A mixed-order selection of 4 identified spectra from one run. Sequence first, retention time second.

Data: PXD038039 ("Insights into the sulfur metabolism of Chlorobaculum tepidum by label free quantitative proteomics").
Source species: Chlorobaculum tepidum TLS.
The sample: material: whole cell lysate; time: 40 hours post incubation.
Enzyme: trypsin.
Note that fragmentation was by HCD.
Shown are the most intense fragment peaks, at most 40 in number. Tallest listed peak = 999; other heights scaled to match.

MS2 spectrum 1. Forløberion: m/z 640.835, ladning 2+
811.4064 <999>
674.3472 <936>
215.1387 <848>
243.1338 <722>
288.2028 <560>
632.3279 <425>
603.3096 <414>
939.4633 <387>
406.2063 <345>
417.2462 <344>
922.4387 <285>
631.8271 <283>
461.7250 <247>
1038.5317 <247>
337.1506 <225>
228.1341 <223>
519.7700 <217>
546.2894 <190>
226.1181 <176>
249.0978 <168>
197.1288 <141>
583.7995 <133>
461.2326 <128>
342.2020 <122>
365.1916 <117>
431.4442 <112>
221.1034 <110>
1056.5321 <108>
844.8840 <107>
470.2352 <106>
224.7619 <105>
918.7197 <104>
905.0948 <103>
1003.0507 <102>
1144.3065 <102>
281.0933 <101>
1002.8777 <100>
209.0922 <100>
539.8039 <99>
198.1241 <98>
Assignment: ELVQHAADELR
Posterior probability: 99%
Alternative assignments: n/a
Labelled peaks: a2 at 215.14, VQ internal at 228.13, b2 at 243.13, y2 at 288.20, b3 at 342.20, VQH internal at 365.19, y7^2 at 406.21, y3 at 417.25, y8-H2O^2 at 461.23, y8-NH3^2 at 461.73, y8^2 at 470.24, y9^2 at 519.77, y5 at 603.31, parent-H2O^2 at 631.83, parent-H2O^2 iso1 at 632.33, y6 at 674.35, y7 at 811.41, y8-NH3 at 922.44, y8 at 939.46, y9 at 1038.53
Retention time: 176.1 min

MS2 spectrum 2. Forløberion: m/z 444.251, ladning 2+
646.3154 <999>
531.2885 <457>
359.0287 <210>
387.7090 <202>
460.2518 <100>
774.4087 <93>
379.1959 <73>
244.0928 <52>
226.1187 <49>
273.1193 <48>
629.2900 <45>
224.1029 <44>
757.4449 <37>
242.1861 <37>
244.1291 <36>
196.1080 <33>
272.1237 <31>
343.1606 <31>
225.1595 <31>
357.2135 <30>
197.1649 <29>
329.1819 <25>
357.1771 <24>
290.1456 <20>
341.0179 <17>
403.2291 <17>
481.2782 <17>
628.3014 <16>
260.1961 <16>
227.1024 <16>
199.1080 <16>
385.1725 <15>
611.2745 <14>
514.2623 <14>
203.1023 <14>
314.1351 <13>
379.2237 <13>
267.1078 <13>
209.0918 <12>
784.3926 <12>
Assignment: LKDAGIDR
Posterior probability: 99%
Alternative assignments: n/a
Labelled peaks: b2-NH3 at 225.16, b2 at 242.19, DAG internal at 244.09, KD internal at 244.13, y2-NH3 at 273.12, y2 at 290.15, DAGI internal at 357.18, b3 at 357.21, y7-NH3^2 at 379.20, y7^2 at 387.71, y3 at 403.23, y4 at 460.25, y5-NH3 at 514.26, y5 at 531.29, y6-H2O at 628.30, y6-NH3 at 629.29, y6 at 646.32, y7 at 774.41
Retention time: 59.7 min

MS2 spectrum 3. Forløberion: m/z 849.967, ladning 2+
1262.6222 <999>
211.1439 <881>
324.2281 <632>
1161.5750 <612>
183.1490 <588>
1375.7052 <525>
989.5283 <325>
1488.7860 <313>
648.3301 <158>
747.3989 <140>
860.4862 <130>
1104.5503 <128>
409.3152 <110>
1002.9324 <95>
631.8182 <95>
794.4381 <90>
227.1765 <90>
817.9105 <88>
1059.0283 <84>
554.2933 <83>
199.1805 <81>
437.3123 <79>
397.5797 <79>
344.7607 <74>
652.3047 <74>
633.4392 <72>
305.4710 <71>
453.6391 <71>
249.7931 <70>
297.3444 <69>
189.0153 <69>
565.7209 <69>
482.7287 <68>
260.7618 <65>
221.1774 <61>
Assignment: PLLLTGDELVSEKER
Posterior probability: 99%
Alternative assignments: n/a
Labelled peaks: a2 at 183.15, LL-CO internal at 199.18, b2 at 211.14, LL internal at 227.18, b3 at 324.23, a4 at 409.32, b4 at 437.31, y11^2 at 631.82, y5 at 648.33, y6 at 747.40, y7 at 860.49, y8 at 989.53, y9 at 1104.55, y10 at 1161.58, y11 at 1262.62, y12 at 1375.71, y13 at 1488.79
Retention time: 138.4 min

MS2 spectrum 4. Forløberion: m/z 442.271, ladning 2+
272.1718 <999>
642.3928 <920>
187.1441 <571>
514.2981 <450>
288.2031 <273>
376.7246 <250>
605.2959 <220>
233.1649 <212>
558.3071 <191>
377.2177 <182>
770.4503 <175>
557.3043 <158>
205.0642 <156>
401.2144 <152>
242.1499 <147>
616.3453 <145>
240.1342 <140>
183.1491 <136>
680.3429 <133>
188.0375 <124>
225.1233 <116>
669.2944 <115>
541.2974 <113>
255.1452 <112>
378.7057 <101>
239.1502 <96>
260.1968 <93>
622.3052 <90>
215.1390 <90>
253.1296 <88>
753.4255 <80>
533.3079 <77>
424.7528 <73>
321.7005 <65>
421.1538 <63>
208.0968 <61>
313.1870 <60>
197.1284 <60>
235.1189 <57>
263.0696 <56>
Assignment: IQKIEPR
Posterior probability: 99%
Alternative assignments: n/a
Labelled peaks: b2-NH3 at 225.12, b4-H2O^2 at 233.16, b2 at 242.15, y2-NH3 at 255.15, y2 at 272.17, y5-NH3^2 at 313.19, y5^2 at 321.70, y6-H2O^2 at 376.72, y6-NH3^2 at 377.22, y3 at 401.21, y4 at 514.30, y5 at 642.39, y6-NH3 at 753.43, y6 at 770.45
Retention time: 74.4 min